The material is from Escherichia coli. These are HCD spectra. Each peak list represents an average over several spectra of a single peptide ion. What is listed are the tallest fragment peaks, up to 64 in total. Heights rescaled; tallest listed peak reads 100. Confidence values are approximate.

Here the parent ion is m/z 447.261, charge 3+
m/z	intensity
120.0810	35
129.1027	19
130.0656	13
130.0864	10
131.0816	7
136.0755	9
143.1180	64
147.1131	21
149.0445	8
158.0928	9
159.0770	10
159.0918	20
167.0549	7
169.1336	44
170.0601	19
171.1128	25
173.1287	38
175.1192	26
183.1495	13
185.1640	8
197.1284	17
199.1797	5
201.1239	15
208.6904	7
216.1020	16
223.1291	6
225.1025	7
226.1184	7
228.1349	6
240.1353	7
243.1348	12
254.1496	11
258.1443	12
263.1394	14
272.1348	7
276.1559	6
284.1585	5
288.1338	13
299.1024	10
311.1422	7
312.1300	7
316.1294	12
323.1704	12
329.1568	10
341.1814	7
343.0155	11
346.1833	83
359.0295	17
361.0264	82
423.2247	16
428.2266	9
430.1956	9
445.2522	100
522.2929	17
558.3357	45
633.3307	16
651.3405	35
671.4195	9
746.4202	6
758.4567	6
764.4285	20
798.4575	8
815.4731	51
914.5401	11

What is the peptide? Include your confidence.
GLGTPVGSLLVGNR, 99%

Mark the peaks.
175.1192: y1
346.1833: y3
445.2522: y4
223.1291: y4²⁺
558.3357: y5
671.4195: y6
758.4567: y7
815.4731: y8
914.5401: y9
171.1128: b2
228.1349: b3
158.0928: y1-NH3
272.1348: y2-NH3
329.1568: y3-NH3
428.2266: y4-NH3
651.3405: b8-H2O
764.4285: b9-H2O
143.1180: a2
131.0816: int GT-CO
159.0770: int GT
169.1336: int PV-CO
173.1287: int SL-CO
197.1284: int PV
201.1239: int SL
240.1353: int GSL-H2O
254.1496: int PVG
258.1443: int GSL
341.1814: int PVGS